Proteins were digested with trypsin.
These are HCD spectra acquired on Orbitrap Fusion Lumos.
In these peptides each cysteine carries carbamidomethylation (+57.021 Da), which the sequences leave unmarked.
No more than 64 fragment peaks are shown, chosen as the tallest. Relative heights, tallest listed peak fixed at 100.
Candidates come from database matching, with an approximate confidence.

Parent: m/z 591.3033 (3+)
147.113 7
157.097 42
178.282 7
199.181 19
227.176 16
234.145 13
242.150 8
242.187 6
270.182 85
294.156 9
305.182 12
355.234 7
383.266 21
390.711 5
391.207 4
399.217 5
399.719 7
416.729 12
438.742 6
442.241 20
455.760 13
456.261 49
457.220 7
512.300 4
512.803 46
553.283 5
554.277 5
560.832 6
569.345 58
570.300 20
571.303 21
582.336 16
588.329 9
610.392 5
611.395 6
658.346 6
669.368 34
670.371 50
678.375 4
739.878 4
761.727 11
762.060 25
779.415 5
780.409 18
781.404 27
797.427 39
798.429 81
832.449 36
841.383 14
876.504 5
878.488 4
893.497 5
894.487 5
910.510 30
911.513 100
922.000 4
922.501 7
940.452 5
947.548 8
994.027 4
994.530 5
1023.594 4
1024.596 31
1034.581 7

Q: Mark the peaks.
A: y1 at 147.11; b1 at 157.10; b2 at 294.16; y7++ at 416.73; b3 at 457.22; b4 at 554.28; y5-NH3 at 571.30; y5 at 588.33; y12++ at 658.35; y13++ at 739.88; y7 at 832.45; b7 at 841.38; b8 at 940.45

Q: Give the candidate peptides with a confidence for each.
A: [Carbamyl]-LHYPTGEVPFPRGMK
Match confidence: probable, 85%

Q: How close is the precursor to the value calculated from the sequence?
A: Computed m/z 591.3031, giving +0.3 ppm error.

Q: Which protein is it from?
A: DENN domain-containing protein 4C (DENND4C, Q5VZ89, Homo sapiens), residues 1445 to 1459.

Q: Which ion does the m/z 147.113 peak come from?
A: The signal at m/z 147.113 is annotated y1: the last residue (K), charge 1+.

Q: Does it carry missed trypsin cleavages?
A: missed=1; after R12.